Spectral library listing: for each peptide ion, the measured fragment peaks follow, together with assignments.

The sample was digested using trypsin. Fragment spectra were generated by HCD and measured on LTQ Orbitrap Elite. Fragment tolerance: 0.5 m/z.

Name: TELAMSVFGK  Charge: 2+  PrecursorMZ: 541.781
{120.2, 28} [Imm-F]
{129.3, 48}
{130.1, 37}
{140.1, 129}
{141.1, 50}
{147.1, 43} [y1]
{157.1, 39}
{159.1, 29}
{168.1, 90}
{169.0, 36}
{170.0, 40}
{183.2, 27}
{185.1, 129}
{187.2, 189} [y2-NH3]
{203.1, 813} [a2]
{204.2, 158} [y2]
{213.1, 43} [b2-H2O]
{215.2, 97}
{231.1, 999} [b2]
{232.1, 73}
{263.2, 27}
{266.2, 28}
{272.4, 35}
{284.2, 49}
{290.1, 36}
{295.2, 38}
{300.3, 50}
{303.9, 51}
{314.2, 30}
{316.2, 41} [a3]
{318.3, 31}
{326.2, 41} [b3-H2O]
{340.2, 44}
{343.5, 29}
{344.2, 237} [b3]
{345.2, 68}
{350.4, 46}
{351.2, 358} [y3]
{352.2, 55} [y3 13C]
{353.2, 37}
{358.0, 27}
{359.3, 39}
{371.2, 42}
{375.2, 51}
{382.1, 28}
{385.1, 43}
{389.1, 39}
{393.2, 32}
{415.3, 80} [b4]
{423.0, 34}
{429.1, 35}
{441.3, 35}
{442.2, 40}
{450.3, 154} [y4]
{451.3, 42} [y4 13C]
{460.4, 48}
{461.4, 48}
{463.4, 34}
{469.1, 30}
{470.5, 49}
{474.3, 28}
{484.4, 58}
{485.5, 28}
{488.9, 36}
{492.4, 40}
{493.6, 40}
{496.3, 27}
{502.6, 70}
{503.3, 47}
{505.9, 42}
{532.6, 45}
{533.3, 48}
{536.3, 36}
{537.3, 241} [y5]
{538.3, 50} [y5 13C]
{574.4, 27}
{582.1, 28}
{583.3, 34}
{590.9, 42}
{606.3, 40}
{633.4, 33} [b6]
{643.0, 125}
{650.3, 30}
{653.4, 30}
{666.0, 54}
{668.4, 392} [y6]
{669.3, 140} [y6 13C]
{675.0, 278}
{675.9, 68}
{696.3, 46}
{717.4, 45}
{739.4, 708} [y7]
{740.3, 219} [y7 13C]
{767.4, 94}
{768.4, 31}
{852.5, 824} [y8]
{853.5, 408} [y8 13C]
{854.3, 28}
{880.4, 27}
{981.5, 32} [y9]
Estimated confidence: very high

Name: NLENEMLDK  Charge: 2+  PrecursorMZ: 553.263
{114.1, 42}
{121.1, 40}
{129.1, 151} [y1-H2O]
{130.0, 61}
{136.1, 344}
{147.1, 185} [y1]
{155.1, 61}
{165.0, 66}
{181.1, 50}
{183.1, 120}
{185.1, 48}
{199.2, 88}
{200.2, 818} [a2]
{201.1, 127}
{211.0, 43} [b2-NH3]
{226.1, 44}
{227.1, 57}
{228.1, 215} [b2]
{229.1, 50}
{235.1, 762}
{236.2, 76}
{243.2, 67}
{244.1, 57}
{249.3, 51}
{260.2, 47}
{262.2, 140} [y2]
{263.1, 240}
{264.1, 32}
{269.1, 62}
{297.1, 39}
{300.1, 56}
{307.1, 147}
{339.1, 43}
{355.1, 47}
{356.0, 33}
{357.2, 89} [b3]
{358.2, 34}
{360.1, 42}
{361.8, 48}
{364.2, 208}
{373.2, 124}
{374.4, 45}
{375.2, 207} [y3]
{385.2, 57}
{410.1, 60}
{411.2, 167}
{411.8, 97}
{418.5, 37}
{420.1, 43}
{422.2, 35}
{423.3, 39}
{438.8, 51}
{463.2, 40}
{471.3, 43} [b4]
{486.2, 57}
{487.4, 63}
{488.4, 88}
{493.0, 53}
{496.3, 93} [y8 2+]
{501.5, 90}
{504.2, 47}
{506.3, 80} [y4]
{514.9, 34}
{519.3, 57}
{527.5, 70}
{530.0, 35}
{531.2, 36}
{534.5, 42}
{535.5, 55}
{536.4, 66}
{544.4, 77}
{548.1, 34}
{559.3, 999}
{560.4, 257}
{562.0, 57}
{603.3, 41}
{617.4, 49} [y5-H2O]
{630.2, 35}
{635.4, 88} [y5]
{638.3, 34}
{648.4, 80}
{690.8, 33}
{722.4, 805}
{723.4, 241}
{732.3, 54} [y6-NH3]
{745.3, 94}
{749.4, 286} [y6]
{750.4, 119} [y6 13C]
{767.3, 35}
{780.3, 36}
{821.6, 134}
{844.4, 59} [b7]
{860.5, 141}
{861.5, 102}
{878.4, 765} [y7]
{879.4, 208} [y7 13C]
{880.4, 90}
{991.5, 59} [y8]
{1001.6, 315}
{1002.6, 142}
Estimated confidence: very high

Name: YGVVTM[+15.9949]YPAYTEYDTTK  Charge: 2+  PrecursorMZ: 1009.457
{185.0, 126}
{213.2, 103}
{221.0, 186} [b2]
{244.1, 111}
{249.0, 131}
{275.1, 91}
{307.1, 68}
{320.1, 328} [b3]
{321.0, 81}
{348.1, 109}
{349.0, 128}
{357.1, 126}
{383.5, 84}
{391.2, 77} [a4]
{412.1, 60}
{419.5, 113} [b4]
{429.3, 99}
{443.2, 69}
{464.2, 135} [y4]
{468.2, 78}
{470.2, 111}
{502.3, 66} [b5-H2O]
{523.5, 71}
{531.6, 73}
{540.3, 74}
{554.1, 72}
{562.2, 78}
{568.2, 94}
{576.3, 65}
{579.3, 70}
{585.5, 78}
{603.6, 152}
{627.3, 84} [y5]
{628.2, 91}
{630.2, 70}
{640.2, 82}
{648.3, 84}
{667.4, 118} [b6]
{673.2, 66}
{691.4, 103}
{698.1, 80}
{713.4, 92}
{725.2, 100}
{731.6, 143}
{739.9, 71}
{749.9, 86} [y12 2+]
{752.1, 63}
{756.7, 96}
{766.5, 61}
{776.3, 106}
{785.7, 124}
{787.5, 77}
{805.3, 85}
{806.5, 80}
{807.4, 69}
{808.0, 63}
{821.1, 77}
{834.0, 61}
{838.5, 181}
{839.4, 108}
{840.6, 197}
{856.6, 82}
{857.6, 160} [y7]
{858.4, 91} [y7 13C]
{863.8, 94}
{871.0, 91}
{891.7, 63}
{895.3, 103}
{896.4, 67}
{909.6, 65} [b8-H2O]
{911.3, 66}
{939.5, 89}
{991.3, 91}
{1003.5, 75} [y8-NH3]
{1006.4, 62}
{1021.7, 66}
{1052.7, 60}
{1085.9, 61}
{1091.5, 88} [y9]
{1119.7, 95}
{1170.6, 72} [y10-H2O]
{1187.6, 67}
{1188.7, 999} [y10]
{1189.6, 293} [y10 13C]
{1190.6, 118}
{1246.7, 65}
{1248.2, 69}
{1267.6, 71}
{1295.8, 63}
{1347.8, 138}
{1351.7, 427} [y11]
{1352.7, 133} [y11 13C]
{1434.7, 88}
{1499.7, 66}
{1535.8, 153}
{1536.9, 85}
{1599.8, 235} [y13]
{1600.8, 142} [y13 13C]
{1730.0, 126}
{1731.0, 104}
Estimated confidence: very high